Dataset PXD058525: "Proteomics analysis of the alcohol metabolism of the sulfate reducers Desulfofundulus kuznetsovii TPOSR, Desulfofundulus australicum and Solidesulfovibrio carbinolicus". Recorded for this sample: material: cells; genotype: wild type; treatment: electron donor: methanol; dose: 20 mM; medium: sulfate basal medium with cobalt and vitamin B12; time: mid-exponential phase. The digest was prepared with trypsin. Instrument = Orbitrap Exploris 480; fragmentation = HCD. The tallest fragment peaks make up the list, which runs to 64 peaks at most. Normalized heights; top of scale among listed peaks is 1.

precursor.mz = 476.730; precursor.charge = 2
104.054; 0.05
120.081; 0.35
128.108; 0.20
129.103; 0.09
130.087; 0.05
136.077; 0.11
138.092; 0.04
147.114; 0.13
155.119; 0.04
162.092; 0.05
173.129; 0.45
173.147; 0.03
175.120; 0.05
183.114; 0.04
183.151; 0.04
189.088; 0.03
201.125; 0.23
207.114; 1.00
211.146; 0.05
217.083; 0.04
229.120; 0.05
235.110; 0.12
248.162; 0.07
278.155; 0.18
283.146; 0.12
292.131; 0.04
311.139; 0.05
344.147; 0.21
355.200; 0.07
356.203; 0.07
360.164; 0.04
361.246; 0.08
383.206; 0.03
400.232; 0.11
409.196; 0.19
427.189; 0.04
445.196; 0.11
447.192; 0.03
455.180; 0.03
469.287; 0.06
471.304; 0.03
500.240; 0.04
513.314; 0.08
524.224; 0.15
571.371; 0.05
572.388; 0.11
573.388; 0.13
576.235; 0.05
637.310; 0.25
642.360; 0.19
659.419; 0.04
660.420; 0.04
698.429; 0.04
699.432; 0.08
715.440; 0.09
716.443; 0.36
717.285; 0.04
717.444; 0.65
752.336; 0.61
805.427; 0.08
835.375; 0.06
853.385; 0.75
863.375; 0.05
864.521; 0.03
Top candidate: VTDLDMMK, probability 99%
Molecular formula: C39H69N9O14S2
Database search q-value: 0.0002
Protein match: L-lactate permease (C3Y92_09490, A0A4V0YQT7)
Precursor neutral mass: 951.445 Da
Ions assigned: imm(M) = 104.054, y1-H2O = 129.103, y1-NH3 = 130.087, y1 = 147.114, a2 = 173.129, b2-H2O = 183.114, b2 = 201.125, y2 = 278.155, internal DLD = 344.147, internal LDM = 360.164, y3 = 409.196, internal TDLD = 445.196, y4 = 524.224, y5 = 637.310, y6 = 752.336, y7-H2O = 835.375, y7 = 853.385
Probably co-isolated: FYEIPQR/2 at m/z 476.75, with y1 = 175.120, b2 = 311.139, y3 = 400.232, y4 = 513.314, y5 = 642.360, y6 = 805.427